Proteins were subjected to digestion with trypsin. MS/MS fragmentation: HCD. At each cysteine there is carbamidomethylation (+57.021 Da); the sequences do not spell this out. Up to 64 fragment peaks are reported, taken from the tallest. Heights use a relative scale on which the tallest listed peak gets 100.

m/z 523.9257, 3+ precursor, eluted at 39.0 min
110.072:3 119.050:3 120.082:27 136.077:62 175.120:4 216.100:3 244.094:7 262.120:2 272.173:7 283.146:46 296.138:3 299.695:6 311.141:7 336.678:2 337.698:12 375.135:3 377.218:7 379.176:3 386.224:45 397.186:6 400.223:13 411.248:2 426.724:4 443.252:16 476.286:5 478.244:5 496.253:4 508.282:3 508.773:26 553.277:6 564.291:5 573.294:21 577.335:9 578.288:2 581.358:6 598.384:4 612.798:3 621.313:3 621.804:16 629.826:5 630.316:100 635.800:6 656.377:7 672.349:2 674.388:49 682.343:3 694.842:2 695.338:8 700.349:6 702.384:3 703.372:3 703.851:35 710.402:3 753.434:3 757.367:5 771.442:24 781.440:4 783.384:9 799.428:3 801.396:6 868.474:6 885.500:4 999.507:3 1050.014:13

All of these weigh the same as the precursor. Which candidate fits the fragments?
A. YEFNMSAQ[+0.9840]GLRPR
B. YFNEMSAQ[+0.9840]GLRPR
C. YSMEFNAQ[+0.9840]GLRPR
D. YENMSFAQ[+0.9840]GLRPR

Result: B, YFNEMSAQ[+0.9840]GLRPR. Count the b and y ions that match: 8 for A, 11 for B, 5 for C and 5 for D.

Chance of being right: 0.99
Ion assignments: y1 at 175.120; y2 at 272.173; y5 at 598.384; y5 2+ at 299.695; y8 at 885.500; y8 2+ at 443.252; y9 2+ at 508.773; y10 2+ at 573.294; y11 2+ at 630.316; y12 2+ at 703.851; b2 at 311.141; y3-NH3 at 411.248; y5-NH3 at 581.358; y6-NH3 at 710.402; y7-NH3 at 781.440; y8-NH3 at 868.474; y9-NH3 at 999.507; y10-H2O 2+ at 564.291; y11-H2O 2+ at 621.313; y11-NH3 2+ at 621.804; y12-H2O 2+ at 694.842; y12-NH3 2+ at 695.338; a2 at 283.146; a3 at 397.186; internal-NE-CO at 216.100; internal-NE at 244.094; internal-FN at 262.120; internal-NEM at 375.135; immonium F at 120.082; immonium Y at 136.077